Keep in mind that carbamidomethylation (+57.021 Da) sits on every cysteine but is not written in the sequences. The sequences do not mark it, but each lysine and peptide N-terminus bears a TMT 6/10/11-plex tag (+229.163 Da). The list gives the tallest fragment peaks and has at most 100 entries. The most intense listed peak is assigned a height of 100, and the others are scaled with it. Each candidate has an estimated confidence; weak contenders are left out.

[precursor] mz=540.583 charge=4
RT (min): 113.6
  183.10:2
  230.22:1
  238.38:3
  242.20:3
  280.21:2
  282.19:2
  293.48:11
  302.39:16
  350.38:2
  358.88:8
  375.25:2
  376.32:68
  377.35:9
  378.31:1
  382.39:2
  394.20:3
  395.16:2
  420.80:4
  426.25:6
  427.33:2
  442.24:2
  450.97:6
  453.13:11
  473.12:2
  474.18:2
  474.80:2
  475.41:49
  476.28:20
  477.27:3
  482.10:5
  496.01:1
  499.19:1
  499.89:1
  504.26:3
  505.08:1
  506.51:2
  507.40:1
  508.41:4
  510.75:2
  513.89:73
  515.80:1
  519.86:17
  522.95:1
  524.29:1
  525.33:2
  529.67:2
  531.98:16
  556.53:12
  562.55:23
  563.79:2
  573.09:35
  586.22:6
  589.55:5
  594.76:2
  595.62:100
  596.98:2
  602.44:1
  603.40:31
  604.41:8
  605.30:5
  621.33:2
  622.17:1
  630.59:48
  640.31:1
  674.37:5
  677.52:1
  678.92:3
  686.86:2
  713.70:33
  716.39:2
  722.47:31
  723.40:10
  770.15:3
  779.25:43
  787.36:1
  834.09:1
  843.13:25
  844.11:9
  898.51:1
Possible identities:
* MLEALKDPSLQVK: 99%
Mods: only the fixed ones; Backbone bonds with an ion: 8 of 12; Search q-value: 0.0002; Protein match: Importin subunit beta-1 (PAPYR_1451, A0ABQ8USY4); Location: 415-427; Organism: Paratrimastix pyriformis; Precursor neutral mass: 2158.303 Da
Marked peaks: 376.32 is y1, 475.41 is y2, 358.88 is y4++, 450.97 is y6++, 508.41 is y7++, 519.86 is y10+++, 674.37 is b4, 573.09 is b6++, 630.59 is b7++, 678.92 is b8++, 722.47 is b9++, 843.13 is b11++, 713.70 is b9-H2O++, 302.39 is y3++ or b3++, 603.40 is y3 or b3, 779.25 is y10++ or b10++, 377.35 is y1 isotope, 476.28 is y2 isotope

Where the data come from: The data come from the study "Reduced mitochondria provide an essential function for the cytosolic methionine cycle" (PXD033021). The sample is from Paratrimastix pyriformis. The sample: material: cells; tmt channels: differential centrifugation subcellular fractions (LOPIT). Protease used: trypsin. The peptide ions were fragmented by CID; the mass spectrometer was Orbitrap Fusion. Fragment tolerance: 0.5 m/z.